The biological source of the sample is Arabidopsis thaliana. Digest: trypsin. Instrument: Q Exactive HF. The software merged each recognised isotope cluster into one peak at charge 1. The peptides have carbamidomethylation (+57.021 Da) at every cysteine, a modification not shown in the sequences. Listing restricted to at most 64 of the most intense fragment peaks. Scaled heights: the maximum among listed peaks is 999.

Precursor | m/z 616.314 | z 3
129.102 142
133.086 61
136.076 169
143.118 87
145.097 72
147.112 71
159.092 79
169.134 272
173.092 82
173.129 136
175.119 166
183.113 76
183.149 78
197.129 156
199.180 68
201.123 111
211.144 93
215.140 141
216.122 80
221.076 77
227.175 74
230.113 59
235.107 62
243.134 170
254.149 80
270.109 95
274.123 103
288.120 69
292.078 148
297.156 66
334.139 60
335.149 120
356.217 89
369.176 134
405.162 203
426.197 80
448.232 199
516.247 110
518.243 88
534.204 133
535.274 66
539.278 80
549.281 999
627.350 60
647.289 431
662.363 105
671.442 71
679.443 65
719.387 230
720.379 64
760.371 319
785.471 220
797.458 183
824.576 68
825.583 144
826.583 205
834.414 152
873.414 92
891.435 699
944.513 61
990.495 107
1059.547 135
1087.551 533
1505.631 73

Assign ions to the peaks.
| m/z | ion |
|---|---|
| 549.28 | y4 |
| 891.44 | y8 |
| 1087.55 | y10 |
| 647.29 | b5 |
| 760.37 | b6 |
| 169.13 | internal PV-CO |
| 719.39 | y6 |
| 405.16 | internal ICM |
| 448.23 | y3 |
| 243.13 | b2 |
| 175.12 | y1 |
| 197.13 | internal PV |
| 834.41 | y7 |
| 292.08 | internal CM |
| 215.14 | a2 |
| 369.18 | internal PVGD |
| 534.20 | internal EICM |
| 335.15 | y2 |
| 516.25 | b4 |
| 990.50 | y9 |
| 662.36 | y5 |
| 274.12 | internal IC |
| 211.14 | internal LP |
| 356.22 | b3 |
| 518.24 | internal ICML |
| 254.15 | internal PVG |
| 426.20 | internal PVGDG |
| 539.28 | internal PVGDGI |
| 183.15 | internal LP-CO |
| 535.27 | y10-H2O 2+ |

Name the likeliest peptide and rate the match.
IEICMLPVGDGITICR (confident)